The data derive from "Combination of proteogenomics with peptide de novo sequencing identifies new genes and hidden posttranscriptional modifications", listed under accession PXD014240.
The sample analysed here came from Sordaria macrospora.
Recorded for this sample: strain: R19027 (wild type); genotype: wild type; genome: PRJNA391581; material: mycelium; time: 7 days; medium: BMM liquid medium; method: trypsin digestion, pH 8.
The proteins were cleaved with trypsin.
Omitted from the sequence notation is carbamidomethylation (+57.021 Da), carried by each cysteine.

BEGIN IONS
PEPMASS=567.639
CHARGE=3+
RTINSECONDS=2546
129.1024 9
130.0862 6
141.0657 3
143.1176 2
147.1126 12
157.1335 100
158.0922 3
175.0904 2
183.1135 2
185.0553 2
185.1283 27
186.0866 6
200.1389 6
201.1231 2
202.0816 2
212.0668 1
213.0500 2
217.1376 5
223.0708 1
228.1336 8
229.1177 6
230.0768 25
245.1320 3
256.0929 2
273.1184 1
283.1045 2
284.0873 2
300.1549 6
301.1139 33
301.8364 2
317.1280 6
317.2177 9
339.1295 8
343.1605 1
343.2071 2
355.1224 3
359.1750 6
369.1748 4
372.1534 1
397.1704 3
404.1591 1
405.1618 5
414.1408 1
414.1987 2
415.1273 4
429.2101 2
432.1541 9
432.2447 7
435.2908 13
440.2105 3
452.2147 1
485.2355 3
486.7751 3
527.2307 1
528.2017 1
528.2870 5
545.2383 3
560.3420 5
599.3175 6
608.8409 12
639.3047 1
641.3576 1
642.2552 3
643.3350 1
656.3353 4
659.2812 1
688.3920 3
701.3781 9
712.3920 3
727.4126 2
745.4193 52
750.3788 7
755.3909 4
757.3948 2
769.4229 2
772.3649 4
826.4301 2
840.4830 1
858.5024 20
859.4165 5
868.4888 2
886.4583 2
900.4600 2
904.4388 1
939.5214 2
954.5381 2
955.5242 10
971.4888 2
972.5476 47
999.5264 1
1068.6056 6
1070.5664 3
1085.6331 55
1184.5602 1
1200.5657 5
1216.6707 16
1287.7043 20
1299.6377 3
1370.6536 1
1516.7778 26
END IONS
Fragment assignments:
147.11	y1
317.22	y3
432.24	y4
560.34	y5
688.39	y6
745.42	y7
858.50	y8
972.55	y9
486.78	y9^2+
1085.63	y10
1216.67	y11
608.84	y11^2+
1287.70	y12
701.38	y13^2+
1516.78	y14
185.13	b2
300.15	b3
414.20	b4
485.24	b5
129.10	y1-18
130.09	y1-17
200.14	y2-18
201.12	y2-17
727.41	y7-18
954.54	y9-18
955.52	y9-17
1068.61	y10-17
750.38	y14-17^2+
397.17	b4-17
157.13	a2
158.09	NA-28 internal
186.09	NA internal
202.08	DN-28 internal
217.14	ML-28 internal
228.13	LN internal
229.12	LD internal
230.08	DN internal
245.13	ML internal
301.11	DNA internal
317.13	NAM internal
343.16	LDN internal
359.18	MLN internal
429.21	GQKD internal
432.15	DNAM internal
Candidates:
- ALDNAMLNIGQKDVAK - almost certain
Chemical formula: C72H125N21O24S
Calculated mass: 1699.8927 Da
Matched intensity: 80%
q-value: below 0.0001
Source protein: Alpha-1,4 glucan phosphorylase (SMACR_09126, A0A8S8ZGG3)
Residues: 147-162
Organism: Sordaria macrospora
Precursor neutral mass: 1699.895 Da